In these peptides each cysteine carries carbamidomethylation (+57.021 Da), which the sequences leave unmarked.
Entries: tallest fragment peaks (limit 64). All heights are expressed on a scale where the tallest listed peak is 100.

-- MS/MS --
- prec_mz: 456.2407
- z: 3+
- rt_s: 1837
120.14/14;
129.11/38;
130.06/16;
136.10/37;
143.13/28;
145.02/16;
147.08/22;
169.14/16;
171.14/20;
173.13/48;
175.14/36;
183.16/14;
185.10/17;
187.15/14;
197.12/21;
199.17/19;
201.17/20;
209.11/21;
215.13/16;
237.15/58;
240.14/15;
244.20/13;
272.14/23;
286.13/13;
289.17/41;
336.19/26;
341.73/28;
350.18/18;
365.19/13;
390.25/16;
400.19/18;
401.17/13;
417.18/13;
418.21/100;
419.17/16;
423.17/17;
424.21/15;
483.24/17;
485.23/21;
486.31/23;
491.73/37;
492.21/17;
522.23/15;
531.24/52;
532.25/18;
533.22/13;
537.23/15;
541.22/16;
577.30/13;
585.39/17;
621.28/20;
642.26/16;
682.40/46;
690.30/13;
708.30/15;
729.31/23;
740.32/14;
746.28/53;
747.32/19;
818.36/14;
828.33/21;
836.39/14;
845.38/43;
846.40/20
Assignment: DGLVHVSQIENR [very strong, 99%]
Chemical formula: C57H95N19O20; Calculated mass: 1365.7001 Da; Explained intensity: 44%; Bonds covered: 10 of 11; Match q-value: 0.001; Measured neutral mass: 1365.700 Da
Labelled peaks: 145.02 a2 or y2(2+) | 173.13 b2 | 175.14 y1 | 272.14 y2-NH3 | 286.13 b3 | 289.17 y2 | 400.19 y3-H2O | 418.21 y3 | 419.17 y3 iso1 | 423.17 y7(2+) | 491.73 y8(2+) | 522.23 b5 | 531.24 y4 | 532.25 y4 iso1 | 541.22 y9(2+) | 621.28 b6 | 708.30 b7 | 746.28 y6 | 747.32 y6 iso1 | 836.39 b8 | 845.38 y7 | 846.40 y7 iso1

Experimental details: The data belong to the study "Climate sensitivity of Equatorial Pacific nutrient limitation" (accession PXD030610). Sample conditions: organism: marine plankton community; material: filtered near-surface seawater particles. Proteins were digested with trypsin. Instrument: Orbitrap Fusion. Fragment m/z values are accurate only to about 0.5.